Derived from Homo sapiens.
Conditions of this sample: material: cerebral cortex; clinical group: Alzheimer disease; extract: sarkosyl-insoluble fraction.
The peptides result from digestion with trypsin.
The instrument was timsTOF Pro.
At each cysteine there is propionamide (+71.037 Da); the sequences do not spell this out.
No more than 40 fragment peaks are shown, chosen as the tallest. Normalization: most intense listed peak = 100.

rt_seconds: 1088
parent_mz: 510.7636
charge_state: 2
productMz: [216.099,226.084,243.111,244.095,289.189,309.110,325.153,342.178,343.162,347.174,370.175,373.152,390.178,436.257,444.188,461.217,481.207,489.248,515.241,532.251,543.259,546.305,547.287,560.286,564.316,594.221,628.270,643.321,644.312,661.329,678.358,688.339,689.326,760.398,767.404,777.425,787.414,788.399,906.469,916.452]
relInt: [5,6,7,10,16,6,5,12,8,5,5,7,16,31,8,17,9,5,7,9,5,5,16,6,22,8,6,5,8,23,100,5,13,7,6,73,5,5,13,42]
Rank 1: NEVNQFAAK - firm
PTMs: none
Calculated monoisotopic mass: 1019.5036 Da
Backbone bonds with an ion: 6 of 8
Species: Homo sapiens
Stretches of unproven order: A7-K9
Assignments:
678.358 → y6
777.425 → y7
436.257 → y4
661.329 → y6-NH3
564.316 → y5
461.217 → int NQFA
547.287 → y5-NH3
390.178 → int NQF
289.189 → y3
906.469 → y8
342.178 → int VNQ
244.095 → b2
343.162 → b3
243.111 → int NQ
760.398 → y7-NH3
226.084 → b2-H2O
347.174 → int QFA
216.099 → a2
489.248 → int VNQF
325.153 → b3-H2O